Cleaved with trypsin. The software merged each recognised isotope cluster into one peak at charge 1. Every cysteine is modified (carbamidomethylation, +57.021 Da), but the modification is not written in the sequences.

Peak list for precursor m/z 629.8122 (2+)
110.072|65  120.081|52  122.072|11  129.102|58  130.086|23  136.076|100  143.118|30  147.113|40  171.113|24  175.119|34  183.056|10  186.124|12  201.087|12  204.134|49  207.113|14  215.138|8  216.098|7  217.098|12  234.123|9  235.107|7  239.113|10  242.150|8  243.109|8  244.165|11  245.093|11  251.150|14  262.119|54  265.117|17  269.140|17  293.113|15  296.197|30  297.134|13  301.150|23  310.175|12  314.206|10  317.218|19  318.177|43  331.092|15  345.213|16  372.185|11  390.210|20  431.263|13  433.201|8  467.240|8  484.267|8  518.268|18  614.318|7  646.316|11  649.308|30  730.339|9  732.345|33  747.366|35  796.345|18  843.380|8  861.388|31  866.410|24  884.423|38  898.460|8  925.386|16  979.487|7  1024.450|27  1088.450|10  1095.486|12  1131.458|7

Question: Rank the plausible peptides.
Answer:
1) FNLHTNVDNGK, 0.99

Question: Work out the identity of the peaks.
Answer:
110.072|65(immonium H)  120.081|52(immonium F)  122.072|11(?)  129.102|58(y1-18)  130.086|23(y1-17)  136.076|100(?)  143.118|30(?)  147.113|40(y1)  171.113|24(?)  175.119|34(?)  183.056|10(?)  186.124|12(y2-18)  201.087|12(?)  204.134|49(y2)  207.113|14(?)  215.138|8(?)  216.098|7(?)  217.098|12(?)  234.123|9(a2)  235.107|7(?)  239.113|10(?)  242.150|8(?)  243.109|8(?)  244.165|11(?)  245.093|11(b2-17)  251.150|14(?)  262.119|54(b2)  265.117|17(?)  269.140|17(?)  293.113|15(?)  296.197|30(?)  297.134|13(?)  301.150|23(y3-17)  310.175|12(?)  314.206|10(?)  317.218|19(?)  318.177|43(y3)  331.092|15(?)  345.213|16(?)  372.185|11(?)  390.210|20(?)  431.263|13(?)  433.201|8(y4)  467.240|8(?)  484.267|8(?)  518.268|18(?)  614.318|7(?)  646.316|11(y6)  649.308|30(?)  730.339|9(y7-17)  732.345|33(?)  747.366|35(y7)  796.345|18(?)  843.380|8(?)  861.388|31(?)  866.410|24(y8-18)  884.423|38(y8)  898.460|8(?)  925.386|16(?)  979.487|7(y9-18)  1024.450|27(?)  1088.450|10(?)  1095.486|12(b10-17)  1131.458|7(?)

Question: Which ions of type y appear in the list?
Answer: y1, y2, y3, y4, y6, y7 and y8.

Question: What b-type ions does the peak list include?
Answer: b2.